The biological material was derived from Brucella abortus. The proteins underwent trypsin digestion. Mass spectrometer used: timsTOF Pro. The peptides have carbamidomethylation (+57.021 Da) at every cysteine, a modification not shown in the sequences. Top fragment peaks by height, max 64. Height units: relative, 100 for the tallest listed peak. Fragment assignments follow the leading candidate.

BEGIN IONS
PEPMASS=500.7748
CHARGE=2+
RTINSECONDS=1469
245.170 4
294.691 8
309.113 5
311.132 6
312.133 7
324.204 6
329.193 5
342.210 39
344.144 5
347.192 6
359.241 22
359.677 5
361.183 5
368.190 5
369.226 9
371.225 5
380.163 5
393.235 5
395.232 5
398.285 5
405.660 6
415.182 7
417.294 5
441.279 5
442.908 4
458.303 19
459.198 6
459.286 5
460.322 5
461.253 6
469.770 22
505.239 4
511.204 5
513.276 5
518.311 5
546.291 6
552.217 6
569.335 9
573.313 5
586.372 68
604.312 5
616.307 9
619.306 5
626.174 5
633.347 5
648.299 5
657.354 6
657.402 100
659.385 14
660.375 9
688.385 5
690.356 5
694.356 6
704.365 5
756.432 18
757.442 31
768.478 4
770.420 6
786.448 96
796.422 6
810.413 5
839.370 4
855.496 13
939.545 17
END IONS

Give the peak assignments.
359.241 y3, 458.303 y4, 586.372 y5, 657.402 y6, 786.448 y7, 344.144 b3, 415.182 b4, 342.210 y3-17, 441.279 y4-17, 569.335 y5-17

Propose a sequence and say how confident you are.
1. DVEAQVLAR, probability 99%

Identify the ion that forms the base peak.
m/z 657.402 is y6: the last 6 residues (AQVLAR), charge 1+.

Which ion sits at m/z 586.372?
For m/z 586.372, the assignment is y5: the last 5 residues (QVLAR), charge 1+.

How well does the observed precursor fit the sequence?
Expected m/z 500.7747; deviation +0.1 ppm.